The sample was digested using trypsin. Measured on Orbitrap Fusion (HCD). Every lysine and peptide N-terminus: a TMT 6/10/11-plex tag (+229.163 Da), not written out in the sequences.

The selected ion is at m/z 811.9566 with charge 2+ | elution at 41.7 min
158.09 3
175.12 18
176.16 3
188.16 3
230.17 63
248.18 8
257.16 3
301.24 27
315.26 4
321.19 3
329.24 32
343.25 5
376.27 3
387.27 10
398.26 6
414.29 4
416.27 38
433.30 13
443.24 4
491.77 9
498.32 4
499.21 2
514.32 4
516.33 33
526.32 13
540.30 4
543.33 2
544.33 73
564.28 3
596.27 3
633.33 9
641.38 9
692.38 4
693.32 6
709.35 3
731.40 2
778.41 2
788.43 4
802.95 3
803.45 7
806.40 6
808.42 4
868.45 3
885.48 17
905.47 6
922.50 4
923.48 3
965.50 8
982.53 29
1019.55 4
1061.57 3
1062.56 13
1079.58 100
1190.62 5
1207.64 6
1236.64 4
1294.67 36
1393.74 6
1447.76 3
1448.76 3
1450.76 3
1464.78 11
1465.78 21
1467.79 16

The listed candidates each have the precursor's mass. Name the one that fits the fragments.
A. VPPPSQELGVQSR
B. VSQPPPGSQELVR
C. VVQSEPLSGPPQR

The answer is B. Matching b and y ions: 4 for A, 17 for B and 3 for C.

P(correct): 0.99
Interpreted peaks:
- y1, 175.12
- y3, 387.27
- y6, 731.40
- y7, 788.43
- y8, 885.48
- y8 2+, 443.24
- y9, 982.53
- y9 2+, 491.77
- y10, 1079.58
- y10 2+, 540.30
- y11, 1207.64
- y12, 1294.67
- b1, 329.24
- b2, 416.27
- b3, 544.33
- b4, 641.38
- b10, 1236.64
- y1-NH3, 158.09
- y2-NH3, 257.16
- y8-NH3, 868.45
- y9-NH3, 965.50
- y10-H2O, 1061.57
- y10-NH3, 1062.56
- y11-NH3, 1190.62
- b2-H2O, 398.26
- b3-H2O, 526.32
- a1, 301.24
- a3, 516.33
- p-H2O 2+, 802.95
- p-NH3 2+, 803.45
- PGSQE internal, 499.21
- PPPGSQ internal, 564.28
- PPGSQE internal, 596.27
- cleaved tag, 230.17